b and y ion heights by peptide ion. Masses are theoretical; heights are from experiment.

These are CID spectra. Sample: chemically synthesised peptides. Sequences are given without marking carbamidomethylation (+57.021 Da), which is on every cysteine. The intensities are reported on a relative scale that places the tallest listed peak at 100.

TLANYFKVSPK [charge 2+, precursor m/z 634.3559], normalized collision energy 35
215.139 12 b2
244.166 12 y2
286.176 4 b3
331.198 18 y3
400.219 3 b4
430.266 8 y4
434.750 3 y7++
491.771 12 y8++
512.777 1 b9++
527.290 100 y9++
558.361 11 y5
561.303 2 b10++
563.282 7 b5
583.832 15 y10++
705.429 32 y6
710.351 2 b6
838.446 4 b7
868.493 22 y7
937.514 23 b8
982.536 29 y8
1024.546 22 b9
1053.573 54 y9
1121.599 2 b10

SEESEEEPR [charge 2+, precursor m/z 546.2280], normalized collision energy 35
175.119 8 y1
217.082 34 b2
272.172 42 y2
330.153 3 y5++
346.124 13 b3
373.669 7 y6++
401.214 25 y3
433.157 21 b4
438.191 16 y7++
502.712 38 y8++
530.257 100 y4
562.199 10 b5
659.299 21 y5
691.242 16 b6
746.332 60 y6
820.284 19 b7
875.374 48 y7
917.337 8 b8

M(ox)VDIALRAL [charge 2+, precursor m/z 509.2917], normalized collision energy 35
203.139 10 y2
247.111 22 b2
328.726 2 y6++
359.240 39 y3
362.138 30 b3
408.226 28 b7++
435.774 3 y8++
443.744 78 b8++
472.324 41 y4
475.222 34 b4
543.361 79 y5
546.259 22 b5
656.445 36 y6
659.343 19 b6
771.472 100 y7
815.444 22 b7
870.541 3 y8
886.482 9 b8

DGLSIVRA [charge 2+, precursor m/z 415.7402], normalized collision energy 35
173.056 4 b2
246.156 9 y2
286.140 37 b3
329.716 19 y6++
345.224 38 y3
358.227 7 y7++
371.216 38 b7++
373.172 19 b4
458.309 28 y4
486.256 9 b5
545.341 100 y5
585.324 5 b6
658.425 3 y6
741.425 3 b7

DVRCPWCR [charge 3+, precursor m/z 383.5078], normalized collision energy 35
175.119 3 y1
215.103 11 b2
261.118 1 y3++
266.121 4 b4++
309.644 16 y4++
314.647 4 b5++
335.150 27 y2
371.204 16 b3
407.687 18 b6++
467.710 100 y6++
487.702 3 b7++
517.245 4 y7++
521.229 8 y3
531.234 11 b4
618.282 5 y4